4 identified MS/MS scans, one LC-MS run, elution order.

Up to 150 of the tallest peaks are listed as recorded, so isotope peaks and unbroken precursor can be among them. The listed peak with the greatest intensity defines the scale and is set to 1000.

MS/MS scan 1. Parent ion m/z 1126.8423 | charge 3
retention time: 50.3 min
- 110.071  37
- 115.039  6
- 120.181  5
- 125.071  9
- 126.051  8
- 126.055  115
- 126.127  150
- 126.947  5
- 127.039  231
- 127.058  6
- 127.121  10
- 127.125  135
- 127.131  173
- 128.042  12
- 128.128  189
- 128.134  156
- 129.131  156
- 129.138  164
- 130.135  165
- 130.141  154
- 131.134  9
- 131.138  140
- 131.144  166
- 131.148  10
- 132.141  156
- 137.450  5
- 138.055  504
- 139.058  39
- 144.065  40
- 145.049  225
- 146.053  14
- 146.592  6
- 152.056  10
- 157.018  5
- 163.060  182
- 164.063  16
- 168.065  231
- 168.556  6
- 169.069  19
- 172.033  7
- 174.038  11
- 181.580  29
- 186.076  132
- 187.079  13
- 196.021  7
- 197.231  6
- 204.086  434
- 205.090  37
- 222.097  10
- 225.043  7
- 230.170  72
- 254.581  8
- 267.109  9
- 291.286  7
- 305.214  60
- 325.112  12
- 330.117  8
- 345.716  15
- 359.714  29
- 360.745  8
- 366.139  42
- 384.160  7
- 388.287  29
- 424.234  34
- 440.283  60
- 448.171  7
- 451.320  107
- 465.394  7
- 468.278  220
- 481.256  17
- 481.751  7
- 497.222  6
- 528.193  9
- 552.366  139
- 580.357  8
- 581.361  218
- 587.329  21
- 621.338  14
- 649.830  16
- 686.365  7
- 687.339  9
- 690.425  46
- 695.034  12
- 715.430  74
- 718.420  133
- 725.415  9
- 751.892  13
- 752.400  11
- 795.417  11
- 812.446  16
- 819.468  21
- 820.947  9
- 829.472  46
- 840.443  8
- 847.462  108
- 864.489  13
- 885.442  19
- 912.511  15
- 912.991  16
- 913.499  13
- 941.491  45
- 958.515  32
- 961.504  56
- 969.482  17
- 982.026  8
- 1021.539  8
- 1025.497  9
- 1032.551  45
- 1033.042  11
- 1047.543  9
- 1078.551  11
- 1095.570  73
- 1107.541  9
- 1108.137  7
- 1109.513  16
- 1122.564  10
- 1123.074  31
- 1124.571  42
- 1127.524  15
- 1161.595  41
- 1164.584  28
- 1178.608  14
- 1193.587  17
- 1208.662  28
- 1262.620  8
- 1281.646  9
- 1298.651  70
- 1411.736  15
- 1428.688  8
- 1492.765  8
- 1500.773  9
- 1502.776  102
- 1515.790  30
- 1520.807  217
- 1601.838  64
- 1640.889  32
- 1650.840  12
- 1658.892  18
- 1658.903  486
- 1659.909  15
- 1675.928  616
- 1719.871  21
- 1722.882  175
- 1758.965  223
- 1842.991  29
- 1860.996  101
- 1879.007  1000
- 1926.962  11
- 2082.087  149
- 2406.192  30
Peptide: [TMTpro]-YIHEN[Glycan:HexNAc2Hex8]YTK[TMTpro]
Confidence: very likely
Annotated peaks:
  451.320 y1
  552.366 y2
  715.430 y3
  829.472 y4
  958.515 y5
  1095.570 y6
  1208.662 y7
  468.278 b1
  581.361 b2
  718.420 b3
  359.714 b3++
  847.462 b4
  424.234 b4++
  961.504 b5
  481.256 b5++
  1124.571 b6
  812.446 y4-NH3
  941.491 y5-NH3
  1078.551 y6-NH3
  440.283 a1
  690.425 a3
  819.468 a4
  138.055 HexNAc fragment oxonium
  144.065 HexNAc fragment oxonium
  168.065 HexNAc-2H2O oxonium
  186.076 HexNAc-H2O oxonium
  204.086 HexNAc oxonium
  366.139 HexHexNAc oxonium
  1675.928 Y0
  1879.007 Y1
  2082.087 Y2
  2406.192 Y4
  267.109 int. HE
  110.071 immonium H
  305.214 intact tag
  126.127 tag reporter
  127.121 tag reporter
  127.125 tag reporter
  127.131 tag reporter
  128.128 tag reporter
  128.134 tag reporter
  129.131 tag reporter
  129.138 tag reporter
  130.135 tag reporter
  130.141 tag reporter
  131.134 tag reporter
  131.138 tag reporter
  131.144 tag reporter
  131.148 tag reporter
  132.141 tag reporter
  139.058 HexNAc fragment oxonium 13C
  169.069 HexNAc-2H2O oxonium 13C
  187.079 HexNAc-H2O oxonium 13C
  205.090 HexNAc oxonium 13C

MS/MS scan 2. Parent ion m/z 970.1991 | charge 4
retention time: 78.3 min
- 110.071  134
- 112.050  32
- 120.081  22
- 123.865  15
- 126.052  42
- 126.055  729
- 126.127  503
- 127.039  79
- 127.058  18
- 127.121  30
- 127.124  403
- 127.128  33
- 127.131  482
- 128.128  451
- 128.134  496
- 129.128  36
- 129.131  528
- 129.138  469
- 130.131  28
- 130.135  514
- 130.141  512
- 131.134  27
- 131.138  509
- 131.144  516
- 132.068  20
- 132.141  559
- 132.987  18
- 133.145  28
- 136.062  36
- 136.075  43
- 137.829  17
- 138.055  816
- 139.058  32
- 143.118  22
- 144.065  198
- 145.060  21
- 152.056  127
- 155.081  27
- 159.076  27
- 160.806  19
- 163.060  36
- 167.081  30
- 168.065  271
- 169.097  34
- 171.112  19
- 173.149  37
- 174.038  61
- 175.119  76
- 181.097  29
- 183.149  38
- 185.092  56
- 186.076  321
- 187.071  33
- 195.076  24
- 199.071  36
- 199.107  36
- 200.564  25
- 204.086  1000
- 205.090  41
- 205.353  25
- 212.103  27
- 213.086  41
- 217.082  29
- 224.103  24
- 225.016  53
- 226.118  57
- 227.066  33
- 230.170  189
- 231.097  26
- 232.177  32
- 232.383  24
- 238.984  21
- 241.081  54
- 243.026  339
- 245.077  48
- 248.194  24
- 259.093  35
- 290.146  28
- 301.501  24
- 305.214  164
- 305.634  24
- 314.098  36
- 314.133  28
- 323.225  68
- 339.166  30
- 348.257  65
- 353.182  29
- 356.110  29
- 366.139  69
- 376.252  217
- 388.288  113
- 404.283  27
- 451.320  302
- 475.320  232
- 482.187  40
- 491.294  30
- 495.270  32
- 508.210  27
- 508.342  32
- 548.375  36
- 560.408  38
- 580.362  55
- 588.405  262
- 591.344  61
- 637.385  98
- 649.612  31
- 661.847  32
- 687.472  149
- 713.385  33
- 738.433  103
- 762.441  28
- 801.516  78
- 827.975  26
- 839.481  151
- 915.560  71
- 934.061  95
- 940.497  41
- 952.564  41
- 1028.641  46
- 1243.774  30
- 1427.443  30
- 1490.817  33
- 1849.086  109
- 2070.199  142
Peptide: [TMTpro]-AVLVNNITTGEK[TMTpro] with an N-glycan of about 2011 Da, composition not settled
Confidence: very likely
Annotated peaks:
  451.320 y1
  580.362 y2
  637.385 y3
  738.433 y4
  839.481 y5
  952.564 y6
  376.252 b1
  475.320 b2
  588.405 b3
  687.472 b4
  801.516 b5
  915.560 b6
  1028.641 b7
  348.257 a1
  560.408 a3
  138.055 HexNAc fragment oxonium
  144.065 HexNAc fragment oxonium
  168.065 HexNAc-2H2O oxonium
  186.076 HexNAc-H2O oxonium
  204.086 HexNAc oxonium
  366.139 HexHexNAc oxonium
  934.061 Y0++
  2070.199 Y1
  159.076 int. TG
  187.071 int. GE
  305.214 intact tag
  126.127 tag reporter
  127.121 tag reporter
  127.124 tag reporter
  127.128 tag reporter
  127.131 tag reporter
  128.128 tag reporter
  128.134 tag reporter
  129.128 tag reporter
  129.131 tag reporter
  129.138 tag reporter
  130.131 tag reporter
  130.135 tag reporter
  130.141 tag reporter
  131.134 tag reporter
  131.138 tag reporter
  131.144 tag reporter
  132.141 tag reporter
  133.145 tag reporter
  139.058 HexNAc fragment oxonium 13C
  205.090 HexNAc oxonium 13C

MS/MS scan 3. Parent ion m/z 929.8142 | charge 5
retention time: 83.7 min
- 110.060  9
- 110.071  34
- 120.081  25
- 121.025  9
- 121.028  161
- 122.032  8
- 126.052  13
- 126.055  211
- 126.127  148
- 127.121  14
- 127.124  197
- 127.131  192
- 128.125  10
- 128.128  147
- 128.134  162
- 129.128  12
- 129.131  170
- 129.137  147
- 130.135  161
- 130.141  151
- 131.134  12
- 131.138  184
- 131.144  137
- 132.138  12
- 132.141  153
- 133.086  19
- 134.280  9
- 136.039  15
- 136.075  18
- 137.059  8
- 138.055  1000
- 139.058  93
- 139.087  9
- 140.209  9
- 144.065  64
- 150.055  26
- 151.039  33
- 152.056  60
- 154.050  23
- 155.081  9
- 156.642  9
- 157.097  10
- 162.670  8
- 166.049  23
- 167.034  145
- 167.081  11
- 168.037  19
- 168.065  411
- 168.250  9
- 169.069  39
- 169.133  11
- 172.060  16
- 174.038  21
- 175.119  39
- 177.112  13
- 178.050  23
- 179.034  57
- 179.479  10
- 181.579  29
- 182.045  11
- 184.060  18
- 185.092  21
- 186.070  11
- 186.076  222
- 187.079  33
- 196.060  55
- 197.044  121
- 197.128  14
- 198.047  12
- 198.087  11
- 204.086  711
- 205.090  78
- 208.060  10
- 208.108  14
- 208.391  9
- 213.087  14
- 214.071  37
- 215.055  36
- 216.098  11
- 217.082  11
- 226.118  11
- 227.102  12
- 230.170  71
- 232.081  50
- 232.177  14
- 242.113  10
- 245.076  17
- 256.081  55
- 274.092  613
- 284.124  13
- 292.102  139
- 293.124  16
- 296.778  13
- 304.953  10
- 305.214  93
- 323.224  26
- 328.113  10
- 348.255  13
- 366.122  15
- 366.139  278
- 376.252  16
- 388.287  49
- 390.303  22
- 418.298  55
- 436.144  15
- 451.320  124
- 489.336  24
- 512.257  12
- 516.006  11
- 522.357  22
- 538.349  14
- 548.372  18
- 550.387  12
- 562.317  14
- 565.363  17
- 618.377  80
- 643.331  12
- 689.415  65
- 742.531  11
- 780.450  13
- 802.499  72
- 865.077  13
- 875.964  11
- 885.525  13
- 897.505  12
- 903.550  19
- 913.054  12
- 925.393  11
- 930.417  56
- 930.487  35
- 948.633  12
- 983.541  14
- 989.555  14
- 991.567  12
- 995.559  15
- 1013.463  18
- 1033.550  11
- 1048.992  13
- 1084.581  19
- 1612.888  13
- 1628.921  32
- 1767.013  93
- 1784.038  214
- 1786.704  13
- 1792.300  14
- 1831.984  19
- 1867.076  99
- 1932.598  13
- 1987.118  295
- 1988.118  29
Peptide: [TMTpro]-LAEALTTSQN[Glycan:HexNAc5Hex6NeuAc3]K[TMTpro]
Confidence: very likely
Annotated peaks:
  451.320 y1
  565.363 y2
  780.450 y4
  418.298 b1
  489.336 b2
  618.377 b3
  689.415 b4
  802.499 b5
  903.550 b6
  390.303 a1
  138.055 HexNAc fragment oxonium
  144.065 HexNAc fragment oxonium
  168.065 HexNAc-2H2O oxonium
  186.076 HexNAc-H2O oxonium
  204.086 HexNAc oxonium
  274.092 NeuAc-H2O oxonium
  292.102 NeuAc oxonium
  366.139 HexHexNAc oxonium
  1784.038 Y0
  1987.118 Y1
  198.087 int. SQ-H2O
  216.098 int. SQ
  305.214 intact tag
  126.127 tag reporter
  127.121 tag reporter
  127.124 tag reporter
  127.131 tag reporter
  128.125 tag reporter
  128.128 tag reporter
  128.134 tag reporter
  129.128 tag reporter
  129.131 tag reporter
  129.137 tag reporter
  130.135 tag reporter
  130.141 tag reporter
  131.134 tag reporter
  131.138 tag reporter
  131.144 tag reporter
  132.138 tag reporter
  132.141 tag reporter
  139.058 HexNAc fragment oxonium 13C
  169.069 HexNAc-2H2O oxonium 13C
  187.079 HexNAc-H2O oxonium 13C
  205.090 HexNAc oxonium 13C
  1988.118 Y1 13C

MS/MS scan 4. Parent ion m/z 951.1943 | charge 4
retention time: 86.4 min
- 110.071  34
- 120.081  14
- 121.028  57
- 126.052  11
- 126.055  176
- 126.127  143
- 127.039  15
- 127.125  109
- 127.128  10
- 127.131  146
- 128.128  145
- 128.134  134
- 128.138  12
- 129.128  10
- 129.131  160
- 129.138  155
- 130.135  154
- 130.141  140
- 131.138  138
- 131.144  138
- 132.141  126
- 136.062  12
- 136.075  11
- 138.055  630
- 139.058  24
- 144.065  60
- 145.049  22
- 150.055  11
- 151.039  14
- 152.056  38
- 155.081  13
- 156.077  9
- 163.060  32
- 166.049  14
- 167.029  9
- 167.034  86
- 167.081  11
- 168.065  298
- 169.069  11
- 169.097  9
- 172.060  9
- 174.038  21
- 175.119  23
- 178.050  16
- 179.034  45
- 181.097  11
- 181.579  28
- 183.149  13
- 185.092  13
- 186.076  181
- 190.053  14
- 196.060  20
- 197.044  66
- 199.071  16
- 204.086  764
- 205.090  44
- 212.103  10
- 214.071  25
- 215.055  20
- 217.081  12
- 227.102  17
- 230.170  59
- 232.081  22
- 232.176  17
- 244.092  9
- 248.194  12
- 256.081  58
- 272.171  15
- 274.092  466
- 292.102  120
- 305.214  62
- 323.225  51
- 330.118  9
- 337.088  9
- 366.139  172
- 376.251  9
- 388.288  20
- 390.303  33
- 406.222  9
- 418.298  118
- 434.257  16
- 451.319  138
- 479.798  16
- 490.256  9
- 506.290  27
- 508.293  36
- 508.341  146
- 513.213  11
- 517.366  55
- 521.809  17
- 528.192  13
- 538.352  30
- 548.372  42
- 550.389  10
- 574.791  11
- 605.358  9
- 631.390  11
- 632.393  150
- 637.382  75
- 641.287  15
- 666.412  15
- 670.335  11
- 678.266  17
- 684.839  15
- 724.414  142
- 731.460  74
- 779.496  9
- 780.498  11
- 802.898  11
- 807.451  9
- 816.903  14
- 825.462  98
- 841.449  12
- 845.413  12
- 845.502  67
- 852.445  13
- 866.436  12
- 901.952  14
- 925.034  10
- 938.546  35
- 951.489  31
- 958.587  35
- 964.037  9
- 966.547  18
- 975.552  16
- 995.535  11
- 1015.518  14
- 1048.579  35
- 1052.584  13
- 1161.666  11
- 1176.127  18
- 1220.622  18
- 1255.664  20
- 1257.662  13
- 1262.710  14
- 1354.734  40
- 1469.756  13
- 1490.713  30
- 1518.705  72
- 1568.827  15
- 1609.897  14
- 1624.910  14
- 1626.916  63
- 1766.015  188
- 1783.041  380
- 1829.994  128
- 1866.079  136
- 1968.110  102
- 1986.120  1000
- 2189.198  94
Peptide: [TMTpro]-IVDVNLTSEGK[TMTpro], glycosylated (about 2019 Da of glycan, composition uncertain)
Confidence: very likely
Annotated peaks:
  451.319 y1
  508.341 y2
  637.382 y3
  724.414 y4
  825.462 y5
  938.546 y6
  1052.584 y7
  418.298 b1
  517.366 b2
  632.393 b3
  731.460 b4
  845.502 b5
  958.587 b6
  390.303 a1
  138.055 HexNAc fragment oxonium
  144.065 HexNAc fragment oxonium
  168.065 HexNAc-2H2O oxonium
  186.076 HexNAc-H2O oxonium
  204.086 HexNAc oxonium
  274.092 NeuAc-H2O oxonium
  292.102 NeuAc oxonium
  366.139 HexHexNAc oxonium
  528.192 Hex2HexNAc oxonium
  1176.127 Y3++
  1783.041 Y0
  1986.120 Y1
  2189.198 Y2
  199.071 int. SE-H2O
  217.081 int. SE
  305.214 intact tag
  126.127 tag reporter
  127.125 tag reporter
  127.128 tag reporter
  127.131 tag reporter
  128.128 tag reporter
  128.134 tag reporter
  128.138 tag reporter
  129.128 tag reporter
  129.131 tag reporter
  129.138 tag reporter
  130.135 tag reporter
  130.141 tag reporter
  131.138 tag reporter
  131.144 tag reporter
  132.141 tag reporter
  139.058 HexNAc fragment oxonium 13C
  169.069 HexNAc-2H2O oxonium 13C
  205.090 HexNAc oxonium 13C

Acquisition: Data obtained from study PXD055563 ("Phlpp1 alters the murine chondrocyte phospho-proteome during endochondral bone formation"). organism=Mus musculus. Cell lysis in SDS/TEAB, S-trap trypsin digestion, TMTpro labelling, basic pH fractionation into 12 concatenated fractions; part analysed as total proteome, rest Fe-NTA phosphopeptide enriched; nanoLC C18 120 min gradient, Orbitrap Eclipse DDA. Recorded for this sample: material: chondrocytes; extract: phosphopeptide enriched (Fe-NTA); fraction: 03. Proteins were subjected to digestion with trypsin.